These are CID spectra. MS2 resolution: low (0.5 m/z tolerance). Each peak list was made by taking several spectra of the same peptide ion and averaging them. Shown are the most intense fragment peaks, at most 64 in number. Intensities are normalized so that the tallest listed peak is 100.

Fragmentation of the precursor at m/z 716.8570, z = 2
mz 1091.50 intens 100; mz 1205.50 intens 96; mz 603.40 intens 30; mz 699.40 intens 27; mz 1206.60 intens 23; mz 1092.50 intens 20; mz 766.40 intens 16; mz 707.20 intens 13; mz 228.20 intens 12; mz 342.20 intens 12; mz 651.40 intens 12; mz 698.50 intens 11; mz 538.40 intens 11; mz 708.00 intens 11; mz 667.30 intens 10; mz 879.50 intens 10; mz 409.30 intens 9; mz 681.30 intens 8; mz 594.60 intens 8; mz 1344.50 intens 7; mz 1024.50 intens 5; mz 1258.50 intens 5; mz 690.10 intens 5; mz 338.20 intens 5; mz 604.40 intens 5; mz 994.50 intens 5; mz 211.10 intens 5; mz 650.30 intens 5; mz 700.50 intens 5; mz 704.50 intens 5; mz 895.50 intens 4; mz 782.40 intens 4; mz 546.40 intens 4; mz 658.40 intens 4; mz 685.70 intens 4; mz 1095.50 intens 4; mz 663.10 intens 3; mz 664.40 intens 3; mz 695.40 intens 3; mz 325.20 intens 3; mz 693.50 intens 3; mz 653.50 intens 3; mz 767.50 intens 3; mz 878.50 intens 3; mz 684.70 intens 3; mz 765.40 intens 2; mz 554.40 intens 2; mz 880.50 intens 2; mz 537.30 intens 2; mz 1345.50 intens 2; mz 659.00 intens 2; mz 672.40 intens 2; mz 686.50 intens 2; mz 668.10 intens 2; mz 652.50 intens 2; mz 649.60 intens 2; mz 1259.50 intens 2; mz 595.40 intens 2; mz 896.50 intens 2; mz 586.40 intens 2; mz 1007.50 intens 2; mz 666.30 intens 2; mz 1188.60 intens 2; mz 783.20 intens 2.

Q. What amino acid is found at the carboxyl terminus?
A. Arginine, R.

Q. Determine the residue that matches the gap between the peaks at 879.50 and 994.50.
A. A residue mass of 115.03, that of aspartate (D), matches the observed gap of 115.00.

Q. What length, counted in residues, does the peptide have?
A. A total of 12 residues.

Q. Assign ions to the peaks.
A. {"y9": 1091.50, "y10": 1205.50, "y10(2+)": 603.40, "y10 iso1": 1206.60, "y9 iso1": 1092.50, "y6": 766.40, "b2": 228.20, "b3": 342.20, "y5": 651.40, "y4": 538.40, "b6 or y11(2+)": 667.30, "y7": 879.50, "y3": 409.30, "b9": 1024.50, "b11": 1258.50, "y2": 338.20, "y8": 994.50, "b2-17": 211.10, "b6-17": 650.30, "b8": 895.50, "b7": 782.40, "y9(2+)": 546.40, "b10": 1095.50, "b3-17": 325.20, "y6 iso1": 767.50, "b8-17": 878.50, "b7-17": 765.40, "b5": 554.40, "y7 iso1": 880.50, "b5-17": 537.30, "y5 iso1": 652.50, "b11 iso1": 1259.50, "b8 iso1": 896.50, "b9-17": 1007.50, "y10-17": 1188.60}

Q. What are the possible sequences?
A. VQNPDLDLEAYR
Assignment confidence: 0.99

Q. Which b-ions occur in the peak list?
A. b2, b3, b5, b7, b8, b9, b10 and b11.

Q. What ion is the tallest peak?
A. The signal at m/z 1091.50 is annotated y9: the last 9 residues (PDLDLEAYR), charge 1+.

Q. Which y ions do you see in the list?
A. y2, y3, y4, y5, y6, y7, y8, y9 and y10.

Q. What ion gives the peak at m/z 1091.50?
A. Identity of m/z 1091.50: y9 - the last 9 residues (PDLDLEAYR), charge 1+.